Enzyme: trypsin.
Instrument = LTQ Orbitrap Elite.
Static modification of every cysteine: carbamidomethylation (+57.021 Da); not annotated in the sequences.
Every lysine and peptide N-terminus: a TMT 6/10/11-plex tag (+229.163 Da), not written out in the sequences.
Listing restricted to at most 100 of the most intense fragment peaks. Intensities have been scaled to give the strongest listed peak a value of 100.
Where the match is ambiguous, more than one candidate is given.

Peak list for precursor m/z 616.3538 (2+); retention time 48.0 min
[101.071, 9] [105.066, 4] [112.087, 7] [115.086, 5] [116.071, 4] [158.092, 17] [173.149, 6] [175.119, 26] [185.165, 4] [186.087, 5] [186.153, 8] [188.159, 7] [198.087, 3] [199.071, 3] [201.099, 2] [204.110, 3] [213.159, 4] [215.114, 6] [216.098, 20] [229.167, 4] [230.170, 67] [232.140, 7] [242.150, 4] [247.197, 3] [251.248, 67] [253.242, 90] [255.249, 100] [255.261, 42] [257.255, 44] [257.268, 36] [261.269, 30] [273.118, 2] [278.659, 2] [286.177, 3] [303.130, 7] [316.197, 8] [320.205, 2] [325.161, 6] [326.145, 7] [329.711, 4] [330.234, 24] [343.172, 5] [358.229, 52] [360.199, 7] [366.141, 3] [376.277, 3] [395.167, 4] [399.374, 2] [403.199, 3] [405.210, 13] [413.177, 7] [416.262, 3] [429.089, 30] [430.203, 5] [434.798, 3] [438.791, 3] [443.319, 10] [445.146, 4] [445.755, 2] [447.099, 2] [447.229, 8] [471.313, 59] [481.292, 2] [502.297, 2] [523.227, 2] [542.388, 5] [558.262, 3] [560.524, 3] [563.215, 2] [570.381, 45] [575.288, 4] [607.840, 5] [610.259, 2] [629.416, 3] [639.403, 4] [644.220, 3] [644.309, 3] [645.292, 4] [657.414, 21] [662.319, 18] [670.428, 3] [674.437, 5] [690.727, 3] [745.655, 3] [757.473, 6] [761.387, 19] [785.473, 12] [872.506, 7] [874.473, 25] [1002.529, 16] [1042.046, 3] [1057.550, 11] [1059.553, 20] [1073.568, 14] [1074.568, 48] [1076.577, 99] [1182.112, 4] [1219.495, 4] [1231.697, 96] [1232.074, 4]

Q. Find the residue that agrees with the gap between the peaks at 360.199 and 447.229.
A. A difference of 87.030 is observed; it matches serine (S), residue mass 87.032.

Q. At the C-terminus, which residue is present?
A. Arginine, i.e. R.

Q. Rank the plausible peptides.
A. QLVSQSQGR (prob. 99%)

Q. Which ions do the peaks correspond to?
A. immonium Q = 101.071 | immonium R-NH3 = 112.087 | y1-NH3 = 158.092 | y1 = 175.119 | y2-NH3 = 215.114 | cleaved tag = 230.170 | y2 = 232.140 | int(SQG) = 273.118 | int(SQS) = 303.130 | a1 = 330.234 | y3-NH3 = 343.172 | b1 = 358.229 | y3 = 360.199 | y4-NH3 = 430.203 | a2 = 443.319 | y4 = 447.229 | b2 = 471.313 | a3 = 542.388 | y5-NH3 = 558.262 | b3 = 570.381 | y5 = 575.288 | precursor-NH3^2+ = 607.840 | a4 = 629.416 | b4-H2O = 639.403 | y6-H2O = 644.309 | y6-NH3 = 645.292 | b4 = 657.414 | y6 = 662.319 | a5 = 757.473 | y7 = 761.387 | b5 = 785.473 | b6 = 872.506 | y8 = 874.473 | precursor = 1231.697